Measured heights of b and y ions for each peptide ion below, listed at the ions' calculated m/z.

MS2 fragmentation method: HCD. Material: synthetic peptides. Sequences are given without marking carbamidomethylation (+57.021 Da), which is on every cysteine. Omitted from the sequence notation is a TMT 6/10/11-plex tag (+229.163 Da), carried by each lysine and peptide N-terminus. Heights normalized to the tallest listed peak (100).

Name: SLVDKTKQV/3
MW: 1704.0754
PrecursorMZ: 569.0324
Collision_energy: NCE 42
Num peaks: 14
246.145 3 y(2)+
317.202 78 b(1)+
430.286 59 b(2)+
501.323 10 b(5)++
529.355 38 b(3)+
531.358 97 y(5)++
551.847 9 b(6)++
588.871 20 y(6)++
603.403 28 y(3)+
638.405 23 y(7)++
644.382 100 b(4)+
694.948 17 y(8)++
704.450 24 y(4)+
1176.735 5 y(6)+

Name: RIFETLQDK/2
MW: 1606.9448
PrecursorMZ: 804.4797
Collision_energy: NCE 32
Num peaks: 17
376.276 100 y(1)+
386.271 22 b(1)+
491.303 9 y(2)+
499.355 3 b(2)+
616.845 11 b(8)++
619.361 7 y(3)+
646.424 3 b(3)+
732.445 4 y(4)+
775.466 17 b(4)+
833.493 17 y(5)+
876.514 3 b(5)+
962.536 4 y(6)+
989.598 4 b(6)+
1109.604 6 y(7)+
1117.657 5 b(7)+
1222.688 12 y(8)+
1232.684 61 b(8)+

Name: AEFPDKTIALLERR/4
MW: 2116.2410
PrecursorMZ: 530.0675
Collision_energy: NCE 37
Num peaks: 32
166.114 100 y(2)++
175.119 89 y(1)+
230.635 2 y(3)++
287.177 9 y(4)++
301.207 15 b(1)+
331.220 16 y(2)+
343.719 13 y(5)++
379.238 13 y(6)++
430.250 54 b(2)+
435.780 8 y(7)++
443.624 59 y(9)+++
460.263 22 y(3)+
486.303 8 y(8)++
514.317 17 y(11)+++
563.340 22 y(12)+++
573.347 27 y(4)+
573.832 58 b(6)++
577.318 69 b(3)+
606.354 9 y(13)+++
624.355 88 b(7)++
648.384 44 b(13)+++
664.932 10 y(9)++
680.897 34 b(8)++
686.431 16 y(5)+
716.416 57 b(9)++
757.468 19 y(6)+
770.972 14 y(11)++
772.958 21 b(10)++
789.398 27 b(5)+
829.500 9 b(11)++
870.552 3 y(7)+
894.021 17 b(12)++

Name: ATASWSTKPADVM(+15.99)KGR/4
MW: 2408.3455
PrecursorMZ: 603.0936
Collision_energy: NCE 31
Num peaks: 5
418.255 91 y(5)++
560.324 9 b(4)+
646.374 18 b(8)++
730.419 27 b(10)++
787.933 100 b(11)++

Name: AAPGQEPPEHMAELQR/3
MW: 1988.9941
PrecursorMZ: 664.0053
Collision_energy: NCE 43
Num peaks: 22
175.119 25 y(1)+
301.207 33 b(1)+
303.178 3 y(2)+
372.244 100 b(2)+
416.262 13 y(3)+
442.724 14 y(7)++
469.297 3 b(3)+
507.245 2 y(8)++
526.319 37 b(4)+
545.304 5 y(4)+
555.772 7 y(9)++
604.298 11 y(10)++
616.341 25 y(5)+
622.317 2 b(10)++
654.377 39 b(5)+
747.382 30 y(6)+
783.420 31 b(6)+
884.441 21 y(7)+
1013.483 7 y(8)+
1106.568 2 b(9)+
1110.536 18 y(9)+
1207.589 7 y(10)+